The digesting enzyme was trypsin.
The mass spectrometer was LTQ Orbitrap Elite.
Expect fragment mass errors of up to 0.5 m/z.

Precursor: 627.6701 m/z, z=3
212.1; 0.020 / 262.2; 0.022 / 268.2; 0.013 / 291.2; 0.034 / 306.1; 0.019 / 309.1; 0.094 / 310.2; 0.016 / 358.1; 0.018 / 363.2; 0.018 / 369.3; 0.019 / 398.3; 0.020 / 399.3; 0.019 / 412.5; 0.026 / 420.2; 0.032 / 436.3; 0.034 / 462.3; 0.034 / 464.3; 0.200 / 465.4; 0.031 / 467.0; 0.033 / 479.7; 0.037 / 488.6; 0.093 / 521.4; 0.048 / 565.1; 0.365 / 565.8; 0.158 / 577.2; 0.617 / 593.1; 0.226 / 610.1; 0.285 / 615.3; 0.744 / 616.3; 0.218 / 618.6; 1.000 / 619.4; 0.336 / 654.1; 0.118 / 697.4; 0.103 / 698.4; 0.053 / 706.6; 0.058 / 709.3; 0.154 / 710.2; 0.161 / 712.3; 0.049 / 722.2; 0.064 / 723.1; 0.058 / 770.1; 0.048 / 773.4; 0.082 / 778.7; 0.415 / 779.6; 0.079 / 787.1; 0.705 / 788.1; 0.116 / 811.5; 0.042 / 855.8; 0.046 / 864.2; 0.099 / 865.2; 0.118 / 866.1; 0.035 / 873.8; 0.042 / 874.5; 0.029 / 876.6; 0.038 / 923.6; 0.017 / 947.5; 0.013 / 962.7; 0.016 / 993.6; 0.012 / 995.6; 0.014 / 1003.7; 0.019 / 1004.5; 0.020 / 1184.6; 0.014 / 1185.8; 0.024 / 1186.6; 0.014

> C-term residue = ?
Lysine, symbol K.

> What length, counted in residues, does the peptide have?
Length: 16 residues.

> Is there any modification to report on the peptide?
Yes, the following: a heavy SILAC label on R1, a heavy SILAC label on K6 and a heavy SILAC label on K16.

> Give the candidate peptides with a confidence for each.
R[+10.0083]APEPK[+8.0142]PEFHVHEPGK[+8.0142] - 99%

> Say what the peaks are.
309.1 -> y3 | 811.5 -> y7 | 479.7 -> y8++ | 1184.6 -> y10 | 593.1 -> y10++ | 709.3 -> y12++ | 464.3 -> b4 | 697.4 -> b6 | 462.3 -> b8++ | 654.1 -> b11++ | 787.1 -> b13++ | 864.2 -> b15++ | 291.2 -> y3-H2O | 420.2 -> y4-H2O | 465.4 -> b4 isotope | 698.4 -> b6 isotope

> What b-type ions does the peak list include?
b4, b6, b8, b11, b13 and b15.

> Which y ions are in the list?
y3, y7, y8, y10 and y12.

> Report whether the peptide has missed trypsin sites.
There are none.

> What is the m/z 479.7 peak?
m/z 479.7 is assigned as y8++, that is, the last 8 residues (FHVHEPGK), charge 2+.